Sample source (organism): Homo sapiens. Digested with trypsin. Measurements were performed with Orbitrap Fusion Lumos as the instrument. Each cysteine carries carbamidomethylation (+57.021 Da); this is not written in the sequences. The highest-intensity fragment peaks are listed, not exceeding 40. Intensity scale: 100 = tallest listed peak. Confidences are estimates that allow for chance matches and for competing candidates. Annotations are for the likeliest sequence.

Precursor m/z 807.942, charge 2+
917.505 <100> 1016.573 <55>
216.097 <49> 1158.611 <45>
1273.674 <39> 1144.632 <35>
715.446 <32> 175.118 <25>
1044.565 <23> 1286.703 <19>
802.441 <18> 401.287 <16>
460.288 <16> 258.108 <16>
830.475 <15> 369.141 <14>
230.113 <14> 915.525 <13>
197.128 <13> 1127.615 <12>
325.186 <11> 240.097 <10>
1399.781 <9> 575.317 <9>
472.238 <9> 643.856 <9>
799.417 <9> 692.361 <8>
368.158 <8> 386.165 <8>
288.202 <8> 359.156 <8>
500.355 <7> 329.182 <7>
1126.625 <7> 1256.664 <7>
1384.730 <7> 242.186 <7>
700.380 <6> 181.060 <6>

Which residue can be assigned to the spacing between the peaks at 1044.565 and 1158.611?
Taking the difference yields 114.046, in agreement with asparagine (N), residue mass 114.043.

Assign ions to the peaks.
175.118 (y1), 216.097 (b2), 329.182 (b3), 460.288 (y4), 575.317 (y5), 643.856 (y11^2), 802.441 (y7), 915.525 (y8), 1044.565 (y9), 1158.611 (y10), 1286.703 (y11), 1399.781 (y12)

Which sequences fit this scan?
SQIKNEINIDTLAR (0.99)
Apparently also in the isolation window: LTQEQVSDSQVLIR (2+, m/z 808.44): 288.202 (y2), 401.287 (y3), 472.238 (b4), 500.355 (y4), 715.446 (y6), 830.475 (y7), 917.505 (y8), 1016.573 (y9), 1144.632 (y10), 1273.674 (y11)